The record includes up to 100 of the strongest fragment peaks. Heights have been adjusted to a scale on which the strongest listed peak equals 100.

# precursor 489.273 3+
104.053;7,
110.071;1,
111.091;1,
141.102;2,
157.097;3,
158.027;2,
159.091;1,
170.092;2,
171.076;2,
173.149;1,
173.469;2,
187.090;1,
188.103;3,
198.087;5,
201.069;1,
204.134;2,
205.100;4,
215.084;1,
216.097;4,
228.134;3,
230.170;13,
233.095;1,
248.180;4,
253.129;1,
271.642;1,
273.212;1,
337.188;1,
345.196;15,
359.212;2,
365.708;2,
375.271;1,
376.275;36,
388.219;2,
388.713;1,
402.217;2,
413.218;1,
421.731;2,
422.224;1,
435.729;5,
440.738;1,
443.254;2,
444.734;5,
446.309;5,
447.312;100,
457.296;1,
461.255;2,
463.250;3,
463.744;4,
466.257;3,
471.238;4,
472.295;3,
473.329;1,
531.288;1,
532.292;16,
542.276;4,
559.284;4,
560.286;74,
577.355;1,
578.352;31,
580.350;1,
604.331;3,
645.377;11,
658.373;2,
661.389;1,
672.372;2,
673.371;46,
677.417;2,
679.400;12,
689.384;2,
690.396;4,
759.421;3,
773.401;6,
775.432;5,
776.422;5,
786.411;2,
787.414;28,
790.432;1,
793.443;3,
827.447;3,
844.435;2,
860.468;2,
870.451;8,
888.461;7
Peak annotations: 104.05: imm(M) | 188.10: internal-NT-CO | 198.09: internal-NT-H2O | 205.10: internal-TM-CO | 215.08: internal-TM-H2O | 216.10: internal-NT | 228.13: internal-LN | 230.17: cleaved tag | 233.10: internal-TM | 345.20: b1 | 376.28: y1 | 388.22: y5-H2O^2 | 388.71: y5-NH3^2 | 402.22: b2 | 447.31: y2 | 461.26: a3 | 471.24: b3-H2O | 532.29: a4 | 542.28: b4-H2O | 560.29: b4 | 578.35: y3 | 645.38: a5 | 661.39: y4-H2O | 673.37: b5 | 679.40: y4 | 759.42: a6 | 775.43: y5-H2O | 776.42: y5-NH3 | 787.41: b6 | 793.44: y5 | 860.47: a7 | 870.45: b7-H2O | 888.46: b7
Potential peptides:
* [TMT6plex]-N[Deamidated]GSALNTMAK[TMT6plex] - 0.99
PTMs: a TMT 6/10/11-plex tag on the N-terminus, deamidation on N1 and a TMT 6/10/11-plex tag on K10; Intensity explained: 81%; Bond coverage: 8 of 9; Stretches of unproven order: S3-A4

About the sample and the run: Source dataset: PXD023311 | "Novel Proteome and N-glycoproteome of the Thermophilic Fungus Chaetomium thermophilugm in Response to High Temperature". Derived from Thermochaetoides thermophila. Recorded for this sample: strain: CGMCC 3.17990; material: mycelium; medium: CCM medium; time: 3 days growth; temperature: 30, 50 and 55 °C mixed in one TMT set; fraction: 4. Digestion: trypsin. Instrument used: Q Exactive Plus. Fragmentation used: HCD.